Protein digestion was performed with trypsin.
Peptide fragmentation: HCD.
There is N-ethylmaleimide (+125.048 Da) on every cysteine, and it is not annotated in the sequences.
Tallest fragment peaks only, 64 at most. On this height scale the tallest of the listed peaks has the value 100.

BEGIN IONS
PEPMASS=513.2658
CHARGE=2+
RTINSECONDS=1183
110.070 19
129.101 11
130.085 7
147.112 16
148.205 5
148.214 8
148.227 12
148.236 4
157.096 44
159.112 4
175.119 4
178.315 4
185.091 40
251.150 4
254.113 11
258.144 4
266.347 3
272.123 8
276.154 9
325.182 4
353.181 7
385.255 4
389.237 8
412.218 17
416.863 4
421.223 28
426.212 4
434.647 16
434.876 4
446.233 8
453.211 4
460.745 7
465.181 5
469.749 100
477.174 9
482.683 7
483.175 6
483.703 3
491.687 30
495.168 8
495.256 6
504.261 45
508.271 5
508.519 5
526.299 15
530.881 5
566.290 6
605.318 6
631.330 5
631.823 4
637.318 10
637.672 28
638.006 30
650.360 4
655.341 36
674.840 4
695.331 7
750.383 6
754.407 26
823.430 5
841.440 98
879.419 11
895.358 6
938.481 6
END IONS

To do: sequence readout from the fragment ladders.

Neutral precursor mass: 1024.517 Da, from m/z 513.2658 at charge 2+.

Reading the y ions from the C-terminus, with water plus a proton (19.018) as the start:
y1 147.112: +128.094 = K
y2 276.154: +129.042 = E
y3 389.237: +113.083 = L/I
y4 526.299: +137.062 = H
y5 655.341: +129.042 = E
y6 754.407: +99.066 = V
y7 841.440: +87.033 = S
y8 938.481: +97.041 = P
From the final y ion to the whole peptide (MH+): 87.04 = S

We read the b series from the N-terminus, starting from a proton (1.007):
b2 185.091: +184.084 = possibly P + S (order not shown)
b3 272.123: +87.032 = S
b 750.383: +478.260 = residues left unassigned
b 879.419: +129.036 = E
(MH+ - H2O) less the final b ion: 128.09 = K

The matched sequence, SPSVEHLEK, has a theoretical mass of 1024.519 Da. The ladders do not distinguish L from I.

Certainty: near certain, 99%
Identified fragments: 110.070 H immonium, 129.101 y1-H2O, 130.085 y1-NH3, 147.112 y1, 157.096 a2, 185.091 b2, 251.150 internal HL, 254.113 b3-H2O, 258.144 y2-H2O, 272.123 b3, 276.154 y2, 353.181 b4-H2O, 389.237 y3, 412.218 y7-H2O^2+, 421.223 y7^2+, 453.211 internal SVEH, 460.745 y8-H2O^2+, 469.749 y8^2+, 504.261 precursor-H2O^2+, 526.299 y4, 637.318 y5-H2O, 655.341 y5, 750.383 b7, 754.407 y6, 823.430 y7-H2O, 841.440 y7, 879.419 b8, 938.481 y8